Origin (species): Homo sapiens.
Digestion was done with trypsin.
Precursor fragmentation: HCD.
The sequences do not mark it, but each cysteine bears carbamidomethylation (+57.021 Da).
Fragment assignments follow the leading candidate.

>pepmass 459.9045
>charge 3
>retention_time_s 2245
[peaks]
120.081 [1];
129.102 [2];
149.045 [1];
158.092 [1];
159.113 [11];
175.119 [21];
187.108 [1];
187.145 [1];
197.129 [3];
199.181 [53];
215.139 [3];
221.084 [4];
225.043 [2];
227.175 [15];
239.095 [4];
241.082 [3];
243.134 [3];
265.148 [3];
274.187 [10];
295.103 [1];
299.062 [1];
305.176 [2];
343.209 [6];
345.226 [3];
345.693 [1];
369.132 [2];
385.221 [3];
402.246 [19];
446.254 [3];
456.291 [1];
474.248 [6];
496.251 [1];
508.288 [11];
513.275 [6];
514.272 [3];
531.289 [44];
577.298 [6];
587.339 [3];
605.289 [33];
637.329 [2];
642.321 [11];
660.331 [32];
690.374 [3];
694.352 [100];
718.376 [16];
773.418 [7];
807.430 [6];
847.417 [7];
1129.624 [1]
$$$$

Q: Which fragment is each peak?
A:
| m/z | ion |
|---|---|
| 531.289 | y(4) |
| 605.289 | b(5) |
| 660.331 | y(5) |
| 175.119 | y(1) |
| 402.246 | y(3) |
| 718.376 | b(6) |
| 159.113 | a(2) |
| 642.321 | y(5)-H2O |
| 274.187 | y(2) |
| 847.417 | b(7) |
| 773.418 | y(6) |
| 474.248 | b(4) |
| 343.209 | b(3) |
| 577.298 | a(5) |
| 513.275 | y(4)-H2O |
| 690.374 | a(6) |
| 243.134 | int(LE) |
| 385.221 | y(3)-NH3 |
| 215.139 | int(LE-CO) |
| 446.254 | a(4) |
| 637.329 | y(10)-NH3 2+ |
| 158.092 | y(1)-NH3 |
| 187.108 | b(2) |

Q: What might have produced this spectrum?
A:
1) SVRMMLEEQVR	almost certain

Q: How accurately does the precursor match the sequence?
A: The error is +0.9 ppm relative to the theoretical m/z of 459.9041.

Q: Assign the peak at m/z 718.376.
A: It is b(6) at m/z 718.376: the first 6 residues (SVRMML), charge 1+.

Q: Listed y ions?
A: y1, y2, y3, y4, y5 and y6.

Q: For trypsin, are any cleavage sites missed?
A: The enzyme failed to cut after R3, giving a count of 1.